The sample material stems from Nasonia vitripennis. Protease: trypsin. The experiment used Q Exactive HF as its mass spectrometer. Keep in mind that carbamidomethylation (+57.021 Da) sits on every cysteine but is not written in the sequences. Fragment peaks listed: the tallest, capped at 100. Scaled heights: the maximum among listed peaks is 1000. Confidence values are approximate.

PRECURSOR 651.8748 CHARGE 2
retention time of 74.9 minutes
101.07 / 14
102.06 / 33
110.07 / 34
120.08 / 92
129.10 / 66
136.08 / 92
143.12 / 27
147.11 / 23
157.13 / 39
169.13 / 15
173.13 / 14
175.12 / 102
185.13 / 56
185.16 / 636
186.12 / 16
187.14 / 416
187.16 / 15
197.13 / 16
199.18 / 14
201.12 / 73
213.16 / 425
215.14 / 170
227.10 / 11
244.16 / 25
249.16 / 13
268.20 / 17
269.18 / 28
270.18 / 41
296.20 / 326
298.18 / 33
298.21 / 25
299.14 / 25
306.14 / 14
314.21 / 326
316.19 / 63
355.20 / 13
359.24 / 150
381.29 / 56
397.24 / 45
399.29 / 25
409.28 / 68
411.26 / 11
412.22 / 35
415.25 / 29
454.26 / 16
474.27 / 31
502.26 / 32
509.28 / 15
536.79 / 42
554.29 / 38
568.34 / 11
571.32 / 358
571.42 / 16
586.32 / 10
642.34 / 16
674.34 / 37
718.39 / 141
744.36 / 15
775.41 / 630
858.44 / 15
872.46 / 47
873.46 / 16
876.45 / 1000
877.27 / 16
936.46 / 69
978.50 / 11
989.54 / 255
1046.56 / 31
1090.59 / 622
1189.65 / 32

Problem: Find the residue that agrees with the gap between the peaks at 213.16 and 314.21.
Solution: Taking the difference yields 101.05, in agreement with threonine (T), residue mass 101.05.

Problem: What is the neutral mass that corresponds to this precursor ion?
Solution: With 1.00728 as the proton mass, (m/z − 1.00728) × 2 = 1301.735 Da.

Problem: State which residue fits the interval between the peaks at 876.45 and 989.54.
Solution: Delta = 113.09; match: leucine or isoleucine (L/I) (residue mass 113.08).

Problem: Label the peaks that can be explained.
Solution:
mz,ion
175.12,y1 +R
359.24,y3 +AI
474.27,y4 +D
571.32,y5 +P
718.39,y6 +F
775.41,y7 +G
876.45,y8 +T
989.54,y9 +I
1090.59,y10 +T
1189.65,y11 +V
213.16,b2 +IV
314.21,b3 +T
554.29,y5-NH3
858.44,y8-H2O
536.79,y10-H2O 2+
586.32,y11-H2O 2+
296.20,b3-H2O
409.28,b4-H2O
185.16,a2
157.13,int(AI-CO)
173.13,int(VT-CO)
185.13,int(AI)
187.14,int(TI-CO)
197.13,int(TI-H2O)
201.12,int(VT)
215.14,int(TI)
298.18,int(TIT-H2O)
306.14,int(TGF)
316.19,int(TIT)
415.25,int(VTIT)
120.08,immonium F

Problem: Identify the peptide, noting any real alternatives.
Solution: IVTITGFPDAIR, very strong, 99%

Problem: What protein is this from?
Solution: K Homology domain-containing protein (A0A7M7HCV5), residues 493 to 504.